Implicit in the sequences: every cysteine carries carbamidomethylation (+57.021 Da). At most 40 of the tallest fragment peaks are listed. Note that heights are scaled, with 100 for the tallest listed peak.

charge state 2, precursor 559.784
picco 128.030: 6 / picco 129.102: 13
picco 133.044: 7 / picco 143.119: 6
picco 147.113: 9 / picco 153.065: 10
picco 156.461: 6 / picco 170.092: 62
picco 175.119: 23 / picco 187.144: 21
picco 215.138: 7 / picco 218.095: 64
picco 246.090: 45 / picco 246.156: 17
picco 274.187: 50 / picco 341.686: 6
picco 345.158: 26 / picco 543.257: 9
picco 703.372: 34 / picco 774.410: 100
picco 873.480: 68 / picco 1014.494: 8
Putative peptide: NMVASINDVR
Estimated confidence: 0.99
Formula: C45H79N15O16S | Calculated monoisotopic mass: 1117.5550 Da | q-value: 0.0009 | Precursor neutral mass: 1117.553 Da | Residues the ladder does not order: N1-M2, S5-D8
Peak identities:
ion	m/z
y1	175.119
a2	218.095
b2	246.090
y2	274.187
b3	345.158
y6	703.372
y7	774.410
y8	873.480

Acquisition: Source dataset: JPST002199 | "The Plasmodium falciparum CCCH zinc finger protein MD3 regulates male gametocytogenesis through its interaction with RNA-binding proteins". Recorded for this sample: organism: Plasmodium falciparum. Enzyme: trypsin. Fragmentation was carried out by HCD.